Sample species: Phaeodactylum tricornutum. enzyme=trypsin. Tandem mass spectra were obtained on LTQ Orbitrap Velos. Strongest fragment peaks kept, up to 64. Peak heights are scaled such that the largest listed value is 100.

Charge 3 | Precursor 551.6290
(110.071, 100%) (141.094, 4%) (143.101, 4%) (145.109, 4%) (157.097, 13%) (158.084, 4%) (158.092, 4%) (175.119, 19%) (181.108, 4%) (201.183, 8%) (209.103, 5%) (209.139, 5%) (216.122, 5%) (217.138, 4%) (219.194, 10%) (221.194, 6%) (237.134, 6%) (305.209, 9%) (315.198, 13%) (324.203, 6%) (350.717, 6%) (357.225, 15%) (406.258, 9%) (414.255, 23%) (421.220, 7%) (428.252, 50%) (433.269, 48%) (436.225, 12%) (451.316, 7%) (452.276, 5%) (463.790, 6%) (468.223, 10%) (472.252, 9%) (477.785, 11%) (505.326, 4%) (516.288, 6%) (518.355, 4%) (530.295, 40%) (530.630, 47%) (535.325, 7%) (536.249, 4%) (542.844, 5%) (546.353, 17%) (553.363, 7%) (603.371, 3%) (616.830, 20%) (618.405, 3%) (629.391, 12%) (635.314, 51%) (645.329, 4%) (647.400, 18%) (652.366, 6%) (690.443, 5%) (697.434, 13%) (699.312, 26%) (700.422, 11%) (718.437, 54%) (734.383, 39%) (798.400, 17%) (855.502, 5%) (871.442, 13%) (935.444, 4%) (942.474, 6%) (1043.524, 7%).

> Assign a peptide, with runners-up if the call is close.
#1 [iTRAQ8plex]-QITAHVYDVM[Oxidation]R - 99%

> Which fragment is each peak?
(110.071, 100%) [imm H] (141.094, 4%) [unassigned] (143.101, 4%) [unassigned] (145.109, 4%) [unassigned] (157.097, 13%) [unassigned] (158.084, 4%) [unassigned] (158.092, 4%) [y1-NH3] (175.119, 19%) [y1] (181.108, 4%) [internal-AH-CO] (201.183, 8%) [unassigned] (209.103, 5%) [internal-AH] (209.139, 5%) [internal-HV-CO] (216.122, 5%) [unassigned] (217.138, 4%) [unassigned] (219.194, 10%) [unassigned] (221.194, 6%) [unassigned] (237.134, 6%) [internal-HV] (305.209, 9%) [cleaved tag] (315.198, 13%) [unassigned] (324.203, 6%) [unassigned] (350.717, 6%) [unassigned] (357.225, 15%) [y3-CH4SO] (406.258, 9%) [unassigned] (414.255, 23%) [unassigned] (421.220, 7%) [y3] (428.252, 50%) [b5^2+] (433.269, 48%) [b1] (436.225, 12%) [y7-CH4SO^2+] (451.316, 7%) [unassigned] (452.276, 5%) [unassigned] (463.790, 6%) [unassigned] (468.223, 10%) [y7^2+] (472.252, 9%) [y4-CH4SO] (477.785, 11%) [b6^2+] (505.326, 4%) [unassigned] (516.288, 6%) [unassigned] (518.355, 4%) [a2] (530.295, 40%) [precursor-CH4SO^3+] (530.630, 47%) [precursor-CH4SO^3+ 13C] (535.325, 7%) [unassigned] (536.249, 4%) [y4] (542.844, 5%) [unassigned] (546.353, 17%) [b2] (553.363, 7%) [unassigned] (603.371, 3%) [unassigned] (616.830, 20%) [b8^2+] (618.405, 3%) [unassigned] (629.391, 12%) [b3-H2O] (635.314, 51%) [y5-CH4SO] (645.329, 4%) [unassigned] (647.400, 18%) [b3] (652.366, 6%) [unassigned] (690.443, 5%) [a4] (697.434, 13%) [unassigned] (699.312, 26%) [y5] (700.422, 11%) [b4-H2O] (718.437, 54%) [b4] (734.383, 39%) [y6-CH4SO] (798.400, 17%) [unassigned] (855.502, 5%) [b5] (871.442, 13%) [y7-CH4SO] (935.444, 4%) [y7] (942.474, 6%) [y8-CH4SO] (1043.524, 7%) [y9-CH4SO].

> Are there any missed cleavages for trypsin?
No site was missed.

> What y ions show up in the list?
y1, y3, y4, y5 and y7.